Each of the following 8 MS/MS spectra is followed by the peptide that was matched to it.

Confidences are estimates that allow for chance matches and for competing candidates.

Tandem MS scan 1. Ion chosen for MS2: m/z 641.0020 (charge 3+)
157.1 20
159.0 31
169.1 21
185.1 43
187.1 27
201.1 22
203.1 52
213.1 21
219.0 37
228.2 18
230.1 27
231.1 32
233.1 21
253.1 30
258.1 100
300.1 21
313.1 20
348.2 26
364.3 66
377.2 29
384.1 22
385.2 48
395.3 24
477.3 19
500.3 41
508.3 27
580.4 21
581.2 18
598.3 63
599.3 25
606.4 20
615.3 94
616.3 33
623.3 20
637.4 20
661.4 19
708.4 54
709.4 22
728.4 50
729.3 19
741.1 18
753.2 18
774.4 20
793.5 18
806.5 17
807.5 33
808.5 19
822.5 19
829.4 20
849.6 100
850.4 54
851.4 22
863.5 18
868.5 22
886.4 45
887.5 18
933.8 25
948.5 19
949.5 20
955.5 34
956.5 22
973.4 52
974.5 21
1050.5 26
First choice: ILHIEGGEVSGTIDDSIR(+10)
ID confidence: high, 99%
Formula: C75[13C]6H135N19[15N]4O30
Theoretical neutral mass: 1919.9828 Da
What each peak is:
- y1, 185.1
- b3, 364.3
- y3, 385.2
- b4, 477.3
- y4, 500.3
- b5, 606.4
- y5, 615.3
- y5 M+1, 616.3
- y6, 728.4
- y6 M+1, 729.3
- y7, 829.4
- b8, 849.6
- b8 M+1, 850.4
- y8, 886.4
- y8 M+1, 887.5
- b9, 948.5
- y9, 973.4
- y9 M+1, 974.5

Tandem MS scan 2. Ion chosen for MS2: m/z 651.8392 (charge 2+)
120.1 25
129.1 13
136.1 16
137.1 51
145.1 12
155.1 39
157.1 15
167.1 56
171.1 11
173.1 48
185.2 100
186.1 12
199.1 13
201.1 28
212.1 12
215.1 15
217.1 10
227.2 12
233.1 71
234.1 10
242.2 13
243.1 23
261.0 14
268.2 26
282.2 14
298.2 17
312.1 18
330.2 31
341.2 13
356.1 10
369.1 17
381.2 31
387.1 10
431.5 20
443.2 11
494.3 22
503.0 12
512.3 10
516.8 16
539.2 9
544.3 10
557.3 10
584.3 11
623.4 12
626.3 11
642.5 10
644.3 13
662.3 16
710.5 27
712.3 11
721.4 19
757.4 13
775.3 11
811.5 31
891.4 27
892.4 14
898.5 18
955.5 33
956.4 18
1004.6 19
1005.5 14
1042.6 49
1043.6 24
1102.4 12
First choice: EMSGSTSELLIK(+8)
ID confidence: high, 99%
Formula: C48[13C]6H95N11[15N]2O21S
Theoretical neutral mass: 1301.6628 Da
What each peak is:
- y1-H2O, 137.1
- y1, 155.1
- a2, 233.1
- b2-H2O, 243.1
- b2, 261.0
- y2, 268.2
- b3-H2O, 330.2
- y3, 381.2
- b4-H2O, 387.1
- y4, 494.3
- y5, 623.4
- y6, 710.5
- y7, 811.5
- y8, 898.5
- y9, 955.5
- y9 M+1, 956.4
- y10, 1042.6
- y10 M+1, 1043.6

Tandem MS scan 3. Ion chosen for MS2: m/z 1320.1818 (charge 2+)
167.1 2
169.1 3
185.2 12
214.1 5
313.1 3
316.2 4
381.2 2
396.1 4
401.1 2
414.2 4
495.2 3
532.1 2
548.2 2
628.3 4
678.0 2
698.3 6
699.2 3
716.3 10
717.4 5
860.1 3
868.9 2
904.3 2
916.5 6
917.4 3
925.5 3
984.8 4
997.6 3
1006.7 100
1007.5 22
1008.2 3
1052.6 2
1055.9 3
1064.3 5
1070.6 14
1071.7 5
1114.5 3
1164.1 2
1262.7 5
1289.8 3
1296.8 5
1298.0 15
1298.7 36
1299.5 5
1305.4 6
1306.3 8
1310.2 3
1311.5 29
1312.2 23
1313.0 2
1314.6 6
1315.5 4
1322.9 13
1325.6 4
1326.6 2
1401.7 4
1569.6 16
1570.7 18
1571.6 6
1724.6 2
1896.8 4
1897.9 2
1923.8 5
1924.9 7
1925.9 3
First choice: VNVTVDYIR(+10)PASPATETVPAFSER(+10)
ID confidence: high, 99%
Formula: C104[13C]12H183N23[15N]8O38
Theoretical neutral mass: 2638.3506 Da
What each peak is:
- y1-H2O, 167.1
- y1, 185.2
- b2, 214.1
- b3, 313.1
- b4-H2O, 396.1
- y3, 401.1
- b4, 414.2
- b5-H2O, 495.2
- y4, 548.2
- b6, 628.3
- y6-H2O, 698.3
- y6, 716.3
- y6 M+1, 717.4
- b8, 904.3
- y8, 916.5
- y8 M+1, 917.4
- y18-H2O++, 997.6
- y18++, 1006.7
- b9-H2O, 1052.6
- b9, 1070.6
- b9 M+1, 1071.7
- p-H2O++, 1311.5
- y12, 1314.6
- y12 M+1, 1315.5
- b12, 1325.6
- b12 M+1, 1326.6
- y13, 1401.7
- y15, 1569.6
- y15 M+1, 1570.7

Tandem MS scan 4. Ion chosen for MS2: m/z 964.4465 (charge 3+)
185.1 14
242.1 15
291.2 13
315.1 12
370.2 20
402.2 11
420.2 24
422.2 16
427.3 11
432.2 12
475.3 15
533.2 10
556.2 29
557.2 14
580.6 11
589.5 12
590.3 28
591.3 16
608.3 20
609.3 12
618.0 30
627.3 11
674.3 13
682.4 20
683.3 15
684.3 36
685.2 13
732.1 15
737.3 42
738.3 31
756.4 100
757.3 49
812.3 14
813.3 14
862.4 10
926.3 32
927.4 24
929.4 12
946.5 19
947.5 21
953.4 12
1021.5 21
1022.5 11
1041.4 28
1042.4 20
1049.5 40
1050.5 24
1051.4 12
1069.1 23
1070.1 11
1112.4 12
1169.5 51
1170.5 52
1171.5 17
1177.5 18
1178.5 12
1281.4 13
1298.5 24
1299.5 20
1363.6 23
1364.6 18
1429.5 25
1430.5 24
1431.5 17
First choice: R(+10)PQYSNPPVQGEVMEGADNQGAGEQGR(+10)
ID confidence: high, 99%
Formula: C105[13C]12H183N31[15N]8O44S
Theoretical neutral mass: 2890.3167 Da
What each peak is:
- y1, 185.1
- y2, 242.1
- y3, 370.2
- b7++, 427.3
- y5, 556.2
- y5 M+1, 557.2
- b10++, 589.5
- b11++, 618.0
- y6, 627.3
- b12++, 682.4
- y7, 684.3
- y7 M+1, 685.2
- b13++, 732.1
- b6, 756.4
- b6 M+1, 757.3
- y8, 812.3
- y9, 926.3
- y9 M+1, 927.4
- a9, 1021.5
- y10, 1041.4
- y10 M+1, 1042.4
- b9, 1049.5
- b9 M+1, 1050.5
- y11, 1112.4
- y12, 1169.5
- b10, 1177.5
- b10 M+1, 1178.5
- y13, 1298.5
- y13 M+1, 1299.5
- b12, 1363.6
- b12 M+1, 1364.6
- y14, 1429.5
- y14 M+1, 1430.5

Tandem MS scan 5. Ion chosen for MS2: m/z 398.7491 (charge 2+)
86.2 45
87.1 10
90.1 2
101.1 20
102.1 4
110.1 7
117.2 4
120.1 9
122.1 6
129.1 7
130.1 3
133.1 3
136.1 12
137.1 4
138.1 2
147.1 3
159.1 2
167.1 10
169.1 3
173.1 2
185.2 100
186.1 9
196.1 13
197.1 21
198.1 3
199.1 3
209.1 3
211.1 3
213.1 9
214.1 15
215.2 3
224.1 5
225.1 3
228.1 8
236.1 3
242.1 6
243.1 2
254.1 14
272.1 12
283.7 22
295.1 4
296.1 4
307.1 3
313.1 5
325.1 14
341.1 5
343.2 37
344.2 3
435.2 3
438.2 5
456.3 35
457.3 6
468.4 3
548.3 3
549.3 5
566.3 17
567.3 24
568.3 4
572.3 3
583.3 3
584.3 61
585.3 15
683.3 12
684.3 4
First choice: LVQIASR(+10)
ID confidence: high, 99%
Formula: C28[13C]6H63N7[15N]4O10
Theoretical neutral mass: 795.4842 Da
What each peak is:
- y1-H2O, 167.1
- y1 or a2, 185.2
- b2-NH3, 196.1
- b2, 213.1
- y2-H2O, 254.1
- y2, 272.1
- y5-H2O++, 283.7
- a3, 313.1
- y3-H2O, 325.1
- b3, 341.1
- y3, 343.2
- y4-H2O, 438.2
- y4, 456.3
- y4 M+1, 457.3
- y5-H2O, 566.3
- y5-NH3, 567.3
- y5-NH3 M+1, 568.3
- y5, 584.3
- y5 M+1, 585.3
- y6, 683.3
- y6 M+1, 684.3

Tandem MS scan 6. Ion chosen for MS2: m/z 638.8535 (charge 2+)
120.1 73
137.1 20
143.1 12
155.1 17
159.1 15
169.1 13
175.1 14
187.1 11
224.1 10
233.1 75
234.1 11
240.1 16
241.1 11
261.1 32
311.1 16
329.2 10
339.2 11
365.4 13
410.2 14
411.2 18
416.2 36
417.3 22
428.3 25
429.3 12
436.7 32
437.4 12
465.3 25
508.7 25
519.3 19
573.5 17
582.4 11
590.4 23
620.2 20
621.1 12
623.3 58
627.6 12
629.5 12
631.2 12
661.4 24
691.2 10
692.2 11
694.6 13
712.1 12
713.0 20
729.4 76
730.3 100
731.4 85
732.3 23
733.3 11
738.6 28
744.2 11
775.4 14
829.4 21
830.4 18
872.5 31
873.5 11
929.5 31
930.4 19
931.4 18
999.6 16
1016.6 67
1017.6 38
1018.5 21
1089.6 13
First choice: LFSGPNAANNK(+8)K(+8)
ID confidence: high, 99%
Formula: C43[13C]12H89N13[15N]4O17
Theoretical neutral mass: 1275.6906 Da
What each peak is:
- Imm-F, 120.1
- y1-H2O, 137.1
- y1, 155.1
- a2, 233.1
- b2, 261.1
- y8++, 436.7
- y9++, 465.3
- y10++, 508.7
- y4, 519.3
- y11++, 582.4
- y5, 590.4
- y6, 661.4
- y7, 775.4
- y8, 872.5
- y8 M+1, 873.5
- y9, 929.5
- y9 M+1, 930.4
- y10-NH3, 999.6
- y10, 1016.6
- y10 M+1, 1017.6

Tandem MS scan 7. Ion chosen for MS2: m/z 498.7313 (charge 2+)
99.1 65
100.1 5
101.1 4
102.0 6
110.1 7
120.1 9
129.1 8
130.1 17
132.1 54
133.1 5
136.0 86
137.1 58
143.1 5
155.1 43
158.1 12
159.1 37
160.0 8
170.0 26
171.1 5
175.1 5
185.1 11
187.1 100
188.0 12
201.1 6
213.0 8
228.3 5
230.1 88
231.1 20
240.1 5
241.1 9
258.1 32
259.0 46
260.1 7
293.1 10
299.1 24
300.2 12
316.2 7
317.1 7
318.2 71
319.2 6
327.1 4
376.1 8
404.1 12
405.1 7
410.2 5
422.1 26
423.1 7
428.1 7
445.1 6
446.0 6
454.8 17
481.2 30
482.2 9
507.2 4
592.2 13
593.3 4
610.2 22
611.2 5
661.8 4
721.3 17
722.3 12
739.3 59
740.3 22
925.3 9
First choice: AWEEYYK(+8)
ID confidence: high, 99%
Formula: C42[13C]6H61N7[15N]2O14
Theoretical neutral mass: 995.4480 Da
What each peak is:
- Imm-Y, 136.0
- y1, 155.1
- Imm-W, 159.1
- a2, 230.1
- b2-H2O, 240.1
- b2-NH3, 241.1
- b2, 258.1
- y2, 318.2
- y3, 481.2
- y3 M+1, 482.2
- y4-H2O, 592.2
- y4, 610.2
- y4 M+1, 611.2
- y5-H2O, 721.3
- y5, 739.3
- y5 M+1, 740.3
- y6, 925.3

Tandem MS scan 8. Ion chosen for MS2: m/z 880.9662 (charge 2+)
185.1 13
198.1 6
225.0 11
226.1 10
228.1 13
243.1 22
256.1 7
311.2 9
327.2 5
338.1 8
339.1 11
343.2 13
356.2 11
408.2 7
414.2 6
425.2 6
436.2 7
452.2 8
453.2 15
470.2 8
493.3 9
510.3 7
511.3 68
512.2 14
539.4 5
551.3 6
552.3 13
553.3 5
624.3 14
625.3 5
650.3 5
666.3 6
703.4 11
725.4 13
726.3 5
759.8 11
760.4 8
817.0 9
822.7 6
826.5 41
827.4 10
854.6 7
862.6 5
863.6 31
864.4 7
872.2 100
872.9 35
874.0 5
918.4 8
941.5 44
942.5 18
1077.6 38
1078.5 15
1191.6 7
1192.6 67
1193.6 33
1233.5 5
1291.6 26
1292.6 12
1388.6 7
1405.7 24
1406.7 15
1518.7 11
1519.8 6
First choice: QNLNVDK(+8)DTTLPASAR(+10)
ID confidence: high, 99%
Formula: C60[13C]12H123N17[15N]6O27
Theoretical neutral mass: 1759.9183 Da
What each peak is:
- y1, 185.1
- b2-H2O, 225.0
- b2, 243.1
- y2, 256.1
- b3-H2O, 338.1
- b3-NH3, 339.1
- y3, 343.2
- b3, 356.2
- y4, 414.2
- b4-H2O, 452.2
- b4-NH3, 453.2
- b4, 470.2
- y5-H2O, 493.3
- y5, 511.3
- y5 M+1, 512.2
- y10++, 539.4
- b5-H2O, 551.3
- b5-NH3, 552.3
- b5-NH3 M+1, 553.3
- y6, 624.3
- y6 M+1, 625.3
- b6-H2O, 666.3
- y13++, 703.4
- y7, 725.4
- y7 M+1, 726.3
- y14++, 759.8
- y15++, 817.0
- y8, 826.5
- y8 M+1, 827.4
- p-H2O++, 872.2
- b8-NH3, 918.4
- y9, 941.5
- y9 M+1, 942.5
- y10, 1077.6
- y10 M+1, 1078.5
- y11, 1192.6
- y11 M+1, 1193.6
- b11-NH3, 1233.5
- y12, 1291.6
- y12 M+1, 1292.6
- y13-NH3, 1388.6
- y13, 1405.7
- y13 M+1, 1406.7
- y14, 1518.7
- y14 M+1, 1519.8

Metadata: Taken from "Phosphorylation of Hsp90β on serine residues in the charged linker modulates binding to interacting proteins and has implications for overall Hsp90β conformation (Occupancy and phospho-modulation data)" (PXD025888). The sample analysed here came from Homo sapiens. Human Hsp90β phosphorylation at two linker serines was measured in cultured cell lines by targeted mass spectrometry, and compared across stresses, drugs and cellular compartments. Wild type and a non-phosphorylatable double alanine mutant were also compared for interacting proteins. Measured on Orbitrap Fusion. Low-resolution MS/MS; allow 0.5 m/z on fragment masses.